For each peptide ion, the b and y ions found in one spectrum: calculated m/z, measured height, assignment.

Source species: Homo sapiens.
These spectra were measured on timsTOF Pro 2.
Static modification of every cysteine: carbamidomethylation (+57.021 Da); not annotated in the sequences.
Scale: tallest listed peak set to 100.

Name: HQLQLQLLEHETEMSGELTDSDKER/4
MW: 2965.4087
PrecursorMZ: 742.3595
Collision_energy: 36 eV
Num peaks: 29
425.699 66 y(7) 2+
482.241 45 y(8) 2+
507.267 35 b(4)
546.762 62 y(9) 2+
547.283 100 y(4)
575.273 59 y(10) 2+
618.789 25 y(11) 2+
634.315 62 y(5)
684.309 20 y(12) 2+
748.410 28 b(6)
749.342 10 y(6)
800.410 37 b(13) 2+
850.390 45 y(7)
861.494 12 b(7)
863.875 42 y(15) 2+
865.930 29 b(14) 2+
932.405 80 y(16) 2+
937.957 22 b(16) 2+
963.474 26 y(8)
1002.478 24 b(17) 2+
1053.468 60 y(18) 2+
1059.020 56 b(18) 2+
1092.517 22 y(9)
1149.538 21 y(10)
1167.057 32 b(20) 2+
1230.582 12 y(21) 2+
1236.570 53 y(11)
1240.680 24 b(10)
1597.701 21 y(14)

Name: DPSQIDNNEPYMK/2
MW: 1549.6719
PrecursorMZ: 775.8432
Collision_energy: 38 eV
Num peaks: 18
213.087 52 b(2)
278.153 70 y(2)
300.119 32 b(3)
428.178 89 b(4)
441.217 24 y(3)
538.269 100 y(4)
541.262 32 b(5)
656.289 30 b(6)
667.312 38 y(5)
770.332 20 b(7)
781.355 20 y(6)
884.374 80 b(8)
895.398 58 y(7)
1010.425 73 y(8)
1123.509 70 y(9)
1251.567 23 y(10)
1273.533 10 b(11)
1338.599 65 y(11)

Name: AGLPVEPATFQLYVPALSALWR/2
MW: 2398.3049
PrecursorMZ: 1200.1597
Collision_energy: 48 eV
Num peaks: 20
361.198 68 y(2)
438.271 97 b(5)
474.282 71 y(3)
567.314 66 b(6)
632.352 30 y(5)
664.366 16 b(7)
735.404 50 b(8)
816.473 66 y(7)
836.451 16 b(9)
913.525 100 y(8)
983.520 75 b(10)
1012.594 88 y(9)
1111.578 13 b(11)
1175.657 13 y(10)
1224.662 71 b(12)
1288.741 36 y(11)
1387.726 53 b(13)
1486.794 21 b(14)
1563.868 26 y(13)
1664.916 86 y(14)

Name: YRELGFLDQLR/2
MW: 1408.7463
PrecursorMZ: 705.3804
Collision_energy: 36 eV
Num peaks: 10
320.172 21 b(2)
416.262 93 y(3)
449.214 69 b(3)
562.298 100 b(4)
619.320 43 b(5)
766.388 71 b(6)
791.441 36 y(6)
961.547 87 y(8)
994.499 41 b(8)
1090.589 16 y(9)

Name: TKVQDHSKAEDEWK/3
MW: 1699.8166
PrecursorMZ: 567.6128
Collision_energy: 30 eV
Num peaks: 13
329.218 35 b(3)
333.192 67 y(2)
398.701 37 b(7) 2+
453.222 33 y(7) 2+
462.749 65 b(8) 2+
565.267 62 y(9) 2+
577.262 14 y(4)
620.302 100 b(11) 2+
684.823 28 b(12) 2+
686.810 88 y(11) 2+
706.304 77 y(5)
736.344 29 y(12) 2+
992.468 55 y(8)

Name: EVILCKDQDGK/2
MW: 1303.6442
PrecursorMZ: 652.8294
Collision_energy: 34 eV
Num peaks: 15
204.134 30 y(2)
229.118 72 b(2)
319.161 46 y(3)
342.202 100 b(3)
447.220 80 y(4)
455.286 51 b(4)
562.247 56 y(5)
615.317 18 b(5)
690.342 71 y(6)
850.372 25 y(7)
858.439 18 b(7)
963.456 68 y(8)
986.498 35 b(8)
1076.541 97 y(9)
1101.525 57 b(9)

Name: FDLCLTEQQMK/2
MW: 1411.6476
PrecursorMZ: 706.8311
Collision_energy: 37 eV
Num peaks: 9
263.103 93 b(2)
376.187 100 b(3)
406.212 79 y(3)
534.270 28 y(4)
663.313 28 y(5)
764.361 100 y(6)
877.445 65 y(7)
1037.475 57 y(8)
1265.586 52 y(10)

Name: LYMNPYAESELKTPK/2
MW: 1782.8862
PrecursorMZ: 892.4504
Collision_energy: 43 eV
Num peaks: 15
277.155 100 b(2)
345.213 47 y(3)
408.195 74 b(3)
473.308 11 y(4)
522.238 53 b(4)
586.392 11 y(5)
619.291 95 b(5)
802.467 39 y(7)
931.509 51 y(8)
1002.547 10 y(9)
1165.610 36 y(10)
1262.663 67 y(11)
1376.706 81 y(12)
1507.746 32 y(13)
1540.735 10 b(13)

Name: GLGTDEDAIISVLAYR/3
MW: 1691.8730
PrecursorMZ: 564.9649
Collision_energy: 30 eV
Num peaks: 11
329.182 16 b(4)
338.182 32 y(2)
409.219 17 y(3)
444.209 6 b(5)
522.303 100 y(4)
621.372 17 y(5)
708.404 49 y(6)
759.316 24 b(8)
821.488 16 y(7)
934.572 5 y(8)
1005.609 21 y(9)

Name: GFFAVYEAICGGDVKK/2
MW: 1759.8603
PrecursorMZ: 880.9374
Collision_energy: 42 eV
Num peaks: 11
352.166 77 b(3)
423.203 75 b(4)
522.271 31 b(5)
603.346 45 y(6)
763.377 60 y(7)
814.377 54 b(7)
876.461 47 y(8)
947.498 25 y(9)
1239.604 100 y(11)
1338.672 13 y(12)
1387.599 48 b(13)

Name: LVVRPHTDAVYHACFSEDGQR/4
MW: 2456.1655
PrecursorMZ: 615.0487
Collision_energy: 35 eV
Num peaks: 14
360.199 100 y(3)
459.761 13 b(8) 2+
475.226 57 y(4)
544.814 47 b(10) 2+
603.751 28 y(10) 2+
691.301 12 y(6)
702.441 54 b(6)
730.394 36 b(13) 2+
838.369 58 y(7)
918.516 67 b(8)
989.553 34 b(9)
998.400 24 y(8)
1069.437 12 y(9)
1369.559 61 y(11)

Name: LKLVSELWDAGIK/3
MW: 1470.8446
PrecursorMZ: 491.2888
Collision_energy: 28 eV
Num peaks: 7
317.218 51 y(3)
355.270 92 b(3)
388.255 76 y(4)
503.282 100 y(5)
670.413 25 b(6)
689.362 51 y(6)
1018.520 24 y(9)

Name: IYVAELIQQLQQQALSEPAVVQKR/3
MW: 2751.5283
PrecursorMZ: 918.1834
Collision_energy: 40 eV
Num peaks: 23
277.155 29 b(2)
376.223 36 b(3)
399.253 23 y(7) 2+
431.272 58 y(3)
576.303 60 b(5)
599.351 45 y(11) 2+
689.387 28 b(6)
727.410 34 y(13) 2+
791.439 57 y(14) 2+
797.499 55 y(7)
802.471 13 b(7)
847.981 14 y(15) 2+
912.010 40 y(16) 2+
976.040 55 y(17) 2+
1013.574 57 y(9)
1032.582 64 y(18) 2+
1089.124 12 y(19) 2+
1126.658 14 y(10)
1153.645 12 y(20) 2+
1189.164 100 y(21) 2+
1238.698 80 y(22) 2+
1320.229 37 y(23) 2+
1694.955 26 y(15)